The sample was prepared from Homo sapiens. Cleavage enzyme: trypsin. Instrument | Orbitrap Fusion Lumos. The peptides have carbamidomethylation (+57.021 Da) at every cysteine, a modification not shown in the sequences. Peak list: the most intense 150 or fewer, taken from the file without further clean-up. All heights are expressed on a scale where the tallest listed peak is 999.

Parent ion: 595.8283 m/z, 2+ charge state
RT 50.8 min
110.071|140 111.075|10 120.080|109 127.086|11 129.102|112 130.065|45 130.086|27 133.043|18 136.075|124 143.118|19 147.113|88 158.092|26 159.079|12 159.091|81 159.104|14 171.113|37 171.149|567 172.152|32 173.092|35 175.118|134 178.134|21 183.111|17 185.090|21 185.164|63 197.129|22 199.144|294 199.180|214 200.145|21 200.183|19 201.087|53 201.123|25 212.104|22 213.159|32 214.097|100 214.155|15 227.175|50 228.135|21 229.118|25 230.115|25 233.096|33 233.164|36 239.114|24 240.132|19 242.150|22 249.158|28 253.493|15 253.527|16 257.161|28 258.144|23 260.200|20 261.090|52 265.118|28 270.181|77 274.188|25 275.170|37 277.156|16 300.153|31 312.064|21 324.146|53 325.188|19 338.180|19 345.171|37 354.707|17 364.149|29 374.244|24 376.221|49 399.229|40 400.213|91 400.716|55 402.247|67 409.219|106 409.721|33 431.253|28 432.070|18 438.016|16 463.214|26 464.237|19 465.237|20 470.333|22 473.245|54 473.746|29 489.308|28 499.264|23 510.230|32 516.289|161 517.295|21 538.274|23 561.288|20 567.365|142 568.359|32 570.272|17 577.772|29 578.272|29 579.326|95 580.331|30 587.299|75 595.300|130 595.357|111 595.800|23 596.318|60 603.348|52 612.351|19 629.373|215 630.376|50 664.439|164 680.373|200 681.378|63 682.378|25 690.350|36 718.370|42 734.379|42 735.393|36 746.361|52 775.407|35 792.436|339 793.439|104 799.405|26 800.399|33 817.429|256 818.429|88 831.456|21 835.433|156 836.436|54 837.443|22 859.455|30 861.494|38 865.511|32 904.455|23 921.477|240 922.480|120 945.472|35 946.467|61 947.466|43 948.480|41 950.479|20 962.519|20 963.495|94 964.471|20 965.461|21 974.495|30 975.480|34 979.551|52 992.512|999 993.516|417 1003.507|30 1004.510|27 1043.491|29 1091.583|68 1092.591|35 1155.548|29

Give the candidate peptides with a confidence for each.
1. VVAEYLNGAVR | 0.99

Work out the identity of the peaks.
136.075  immonium Y
143.118  internal VA-CO
158.092  y1-NH3
171.113  internal VA
171.149  a2
172.152  a2 iso1
173.092  internal AE-CO
175.118  y1
199.144  b2
200.145  b2 iso1
201.087  internal AE
228.135  internal LN
249.158  internal YL-CO
257.161  y2-NH3
270.181  b3
274.188  y2
277.156  internal YL
300.153  internal VAE
364.149  internal AEY
402.247  y4
499.264  y5-NH3
516.289  y5
517.295  y5 iso1
612.351  y6-NH3
629.373  y6
630.376  y6 iso1
775.407  y7-NH3
792.436  y7
793.439  y7 iso1
904.455  y8-NH3
921.477  y8
922.480  y8 iso1
975.480  y9-NH3
992.512  y9
993.516  y9 iso1
1091.583  y10
1092.591  y10 iso1
Likely co-fragmented peptide: LLQTMNLTQK, charge 2, m/z 595.33; its peaks: y1 147.113, b2 227.175, y2 275.170, y3 376.221, y5 603.348, y7 835.433, y8 963.495